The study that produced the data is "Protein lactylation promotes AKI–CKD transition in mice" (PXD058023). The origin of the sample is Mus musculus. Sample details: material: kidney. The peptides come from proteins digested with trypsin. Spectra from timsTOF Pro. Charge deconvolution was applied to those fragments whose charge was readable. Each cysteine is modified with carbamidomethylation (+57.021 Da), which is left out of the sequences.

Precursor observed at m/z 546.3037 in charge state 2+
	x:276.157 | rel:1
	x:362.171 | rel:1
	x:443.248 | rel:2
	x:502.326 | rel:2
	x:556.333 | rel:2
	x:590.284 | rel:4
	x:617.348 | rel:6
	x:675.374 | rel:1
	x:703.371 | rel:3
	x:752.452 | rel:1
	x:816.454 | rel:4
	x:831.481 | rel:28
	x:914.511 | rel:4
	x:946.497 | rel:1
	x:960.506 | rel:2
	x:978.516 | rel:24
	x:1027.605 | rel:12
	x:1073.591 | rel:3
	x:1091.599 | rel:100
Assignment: IM(ox)K(hib)DILEK (0.90)
Formula: C48H86N10O16S; Calculated mass: 1090.5944 Da; Precursor error: -1.4 ppm; Explained intensity: 89%; Neutral mass: 1090.593 Da; Order taken from the database: E7-K8
Peak labels:
276.157	y2
502.326	y4
617.348	y5
831.481	y6
978.516	y7
590.284	b4
703.371	b5
816.454	b6
960.506	y7-H2O
752.452	b6-CH4SO
675.374	a5
1091.599	precursor
443.248	internal K(hib)DI
556.333	internal K(hib)DIL